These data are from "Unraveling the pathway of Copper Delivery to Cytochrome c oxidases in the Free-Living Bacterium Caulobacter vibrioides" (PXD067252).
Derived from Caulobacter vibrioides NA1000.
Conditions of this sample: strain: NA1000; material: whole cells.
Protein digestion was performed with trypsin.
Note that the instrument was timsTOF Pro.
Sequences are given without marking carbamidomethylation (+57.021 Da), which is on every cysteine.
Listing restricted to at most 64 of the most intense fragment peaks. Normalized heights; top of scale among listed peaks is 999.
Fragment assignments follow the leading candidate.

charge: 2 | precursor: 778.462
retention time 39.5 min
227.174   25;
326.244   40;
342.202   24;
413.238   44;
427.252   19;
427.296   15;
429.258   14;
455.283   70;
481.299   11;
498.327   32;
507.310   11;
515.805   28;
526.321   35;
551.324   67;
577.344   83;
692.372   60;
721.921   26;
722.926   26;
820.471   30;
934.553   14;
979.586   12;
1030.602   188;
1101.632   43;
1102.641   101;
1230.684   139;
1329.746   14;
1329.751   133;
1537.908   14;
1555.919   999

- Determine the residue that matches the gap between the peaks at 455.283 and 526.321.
  With a residue mass of 71.037, alanine (A) matches the gap of 71.038.

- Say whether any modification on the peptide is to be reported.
  Nope.

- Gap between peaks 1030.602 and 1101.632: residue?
  They sit 71.030 apart, and that matches alanine (A) (residue mass 71.037).

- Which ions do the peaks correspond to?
  227.17 b2, 326.24 b3, 342.20 internal LVE, 413.24 internal LVEA, 455.28 b4, 498.33 a5, 515.81 y9(2+), 526.32 b5, 551.32 y10(2+), 577.34 y5, 692.37 y6, 721.92 y13(2+), 820.47 y7, 979.59 b9, 1030.60 y9, 1101.63 y10, 1230.68 y11, 1329.75 y12, 1555.92 precursor

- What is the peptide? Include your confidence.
  LLVEAPIKDAFLAR (firm)